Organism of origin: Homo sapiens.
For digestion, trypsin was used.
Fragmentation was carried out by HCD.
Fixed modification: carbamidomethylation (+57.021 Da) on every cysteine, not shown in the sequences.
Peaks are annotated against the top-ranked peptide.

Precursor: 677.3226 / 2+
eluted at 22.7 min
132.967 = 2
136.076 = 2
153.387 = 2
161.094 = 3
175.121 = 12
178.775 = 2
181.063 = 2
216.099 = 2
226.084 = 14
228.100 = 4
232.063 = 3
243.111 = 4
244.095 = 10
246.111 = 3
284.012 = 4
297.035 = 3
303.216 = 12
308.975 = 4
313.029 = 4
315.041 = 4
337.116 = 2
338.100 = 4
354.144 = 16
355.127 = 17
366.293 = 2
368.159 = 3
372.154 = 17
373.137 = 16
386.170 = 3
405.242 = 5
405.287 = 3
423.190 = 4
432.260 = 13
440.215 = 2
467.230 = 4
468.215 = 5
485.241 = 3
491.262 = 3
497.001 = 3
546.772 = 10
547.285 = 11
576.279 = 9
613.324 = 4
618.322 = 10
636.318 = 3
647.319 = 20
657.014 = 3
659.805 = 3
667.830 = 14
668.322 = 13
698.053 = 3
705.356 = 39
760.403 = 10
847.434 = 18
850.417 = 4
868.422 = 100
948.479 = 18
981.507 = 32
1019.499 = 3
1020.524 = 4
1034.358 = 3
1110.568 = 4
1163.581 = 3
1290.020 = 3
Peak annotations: y1 +R = 175.121, y2 +K = 303.216, y3 +E = 432.260, y4 +D = 547.285, y5 +A = 618.322, y6 +S = 705.356, y7 +Y = 868.422, y8 +I = 981.507, y8++ = 491.262, b2 +EN = 244.095, b3 +Q(+0.98) = 373.137, y7-H2O = 850.417, y9-H2O++ = 546.772, b2-H2O = 226.084, b3-H2O = 355.127, b4-H2O = 468.215, a2 = 216.099, prec-H2O++ = 668.322, immonium Y = 136.076
Match: ENQ(+0.98)IYSADEKR (confidence 65%) or ENQIYSADEKR selected as M+1 (confidence 35%)
Deamidation and a 13C precursor both add about 1 Da.
Observed mass: 1352.631 Da